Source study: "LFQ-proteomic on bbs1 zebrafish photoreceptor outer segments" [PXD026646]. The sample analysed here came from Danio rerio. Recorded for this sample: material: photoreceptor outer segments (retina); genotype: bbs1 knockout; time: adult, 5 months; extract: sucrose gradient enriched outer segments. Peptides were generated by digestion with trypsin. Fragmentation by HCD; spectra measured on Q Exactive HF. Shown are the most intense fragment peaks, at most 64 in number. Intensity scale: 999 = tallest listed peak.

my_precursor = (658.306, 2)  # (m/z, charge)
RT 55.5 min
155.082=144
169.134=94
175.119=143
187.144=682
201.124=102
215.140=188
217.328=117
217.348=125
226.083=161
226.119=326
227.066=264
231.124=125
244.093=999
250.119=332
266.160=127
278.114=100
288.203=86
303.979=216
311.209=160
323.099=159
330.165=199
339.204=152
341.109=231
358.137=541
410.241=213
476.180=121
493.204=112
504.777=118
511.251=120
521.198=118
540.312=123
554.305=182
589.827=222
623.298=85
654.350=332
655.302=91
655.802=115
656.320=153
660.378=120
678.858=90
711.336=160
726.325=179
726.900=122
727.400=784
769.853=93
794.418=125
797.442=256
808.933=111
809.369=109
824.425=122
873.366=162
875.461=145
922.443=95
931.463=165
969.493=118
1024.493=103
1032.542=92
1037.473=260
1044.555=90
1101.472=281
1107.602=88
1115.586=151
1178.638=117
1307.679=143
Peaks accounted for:
175.119,y1 +R
726.325,y5
873.366,y6 +M(+15.99)
1101.472,y8 +DL
215.140,b2 +TL
330.165,b3 +D
922.443,y7-CH4SO
1037.473,y8-CH4SO
654.350,b6-CH4SO
187.144,a2
Candidate: TLDLM(+15.99)QM(+15.99)EFR, probability 99%
Mods: oxidation on M5 and oxidation on M7
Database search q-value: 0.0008
From protein: Peripherin-2 (prph2a, Q66HW7)
Location: 155-164
Protein's organism: Danio rerio
Another precursor seems to contribute: DQNYPGAIAIHHPNVAEK, charge 3, m/z 658.67; its peaks: b2 244.093, b3 358.137, b4 521.198, y7 794.418, y9 1044.555